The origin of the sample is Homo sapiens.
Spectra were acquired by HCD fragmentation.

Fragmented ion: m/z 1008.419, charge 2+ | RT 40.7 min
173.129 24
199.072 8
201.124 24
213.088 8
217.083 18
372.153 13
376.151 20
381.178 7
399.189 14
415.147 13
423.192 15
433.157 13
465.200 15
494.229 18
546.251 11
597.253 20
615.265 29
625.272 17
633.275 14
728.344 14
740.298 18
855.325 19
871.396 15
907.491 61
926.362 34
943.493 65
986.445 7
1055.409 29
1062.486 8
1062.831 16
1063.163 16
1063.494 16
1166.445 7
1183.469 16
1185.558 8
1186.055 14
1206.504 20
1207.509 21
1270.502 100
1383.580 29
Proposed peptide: TVSESEISQEADDMAM(+15.99)EK (confidence 90%)
Mods: oxidation on M16; Bond coverage: 11 of 17; From protein: DNA repair protein XRCC4 (XRCC4, Q13426); Neutral mass: 2014.823 Da; Residues the ladder does not order: T1-V2, S3-E6, M16-K18
Marked peaks:
ion	m/z
y11	1270.502
y8	926.362
y9	1055.409
b6-H2O	615.265
y12	1383.580
a2	173.129
b2	201.124
y11-CH4SO+i	1207.509
y11-CH4SO	1206.504
y7	855.325
y4	494.229
y6	740.298
int(SE)	217.083
y5	625.272
y10	1183.469
y3	423.192
b6	633.275
b7-H2O	728.344
b4-H2O	399.189
int(SESE)	433.157
int(SE-H2O)	199.072
y10-NH3	1166.445